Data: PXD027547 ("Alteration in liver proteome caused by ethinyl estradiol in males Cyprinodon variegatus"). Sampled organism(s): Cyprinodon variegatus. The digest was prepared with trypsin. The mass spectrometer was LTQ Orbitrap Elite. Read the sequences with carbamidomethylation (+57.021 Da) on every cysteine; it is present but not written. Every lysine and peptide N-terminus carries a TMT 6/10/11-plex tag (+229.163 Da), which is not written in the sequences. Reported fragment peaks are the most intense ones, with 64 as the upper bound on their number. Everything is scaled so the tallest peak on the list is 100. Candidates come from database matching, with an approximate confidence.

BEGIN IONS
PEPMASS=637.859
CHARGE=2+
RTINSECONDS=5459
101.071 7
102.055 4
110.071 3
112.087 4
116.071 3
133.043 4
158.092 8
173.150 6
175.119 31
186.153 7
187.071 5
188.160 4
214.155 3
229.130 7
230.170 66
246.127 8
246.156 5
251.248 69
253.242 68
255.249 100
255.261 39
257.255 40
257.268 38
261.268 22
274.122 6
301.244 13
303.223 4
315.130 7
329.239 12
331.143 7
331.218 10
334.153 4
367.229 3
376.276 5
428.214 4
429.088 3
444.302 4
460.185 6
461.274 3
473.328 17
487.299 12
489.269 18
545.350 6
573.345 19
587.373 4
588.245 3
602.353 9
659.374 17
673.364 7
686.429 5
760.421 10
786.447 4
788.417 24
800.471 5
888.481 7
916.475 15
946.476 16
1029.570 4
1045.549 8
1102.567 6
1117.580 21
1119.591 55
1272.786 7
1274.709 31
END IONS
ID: VCLGEQLAR (secure, 99%)
Modifications: only the fixed ones
Elemental formula: C51[13C]4H96N15[15N]O16S
Calculated monoisotopic mass: 1273.7015 Da
Explained intensity: 37%
Backbone bonds with an ion: 8 of 8
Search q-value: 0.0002
Marked peaks:
immonium Q 101.071
immonium E 102.055
immonium R-NH3 112.087
immonium C(cam) 133.043
y1-NH3 158.092
y1 175.119
y2-NH3 229.130
whole tag 230.170
y2 246.156
a1 301.244
int GEQ 315.130
b1 329.239
int CLG 331.143
int LGEQ 428.214
int CLGE 460.185
a2 461.274
y4 487.299
b2 489.269
b3 602.353
b4 659.374
y6 673.364
a5 760.421
y7 786.447
b5 788.417
a6 888.481
b6 916.475
y8 946.476
b7 1029.570
parent 1274.709
Looks chimeric with: TLEINPK, charge 2, m/z 636.90; its peaks: y1 376.276, b2 444.302, y2 473.328, b3 573.345, y3 587.373, b4 686.429, b5 800.471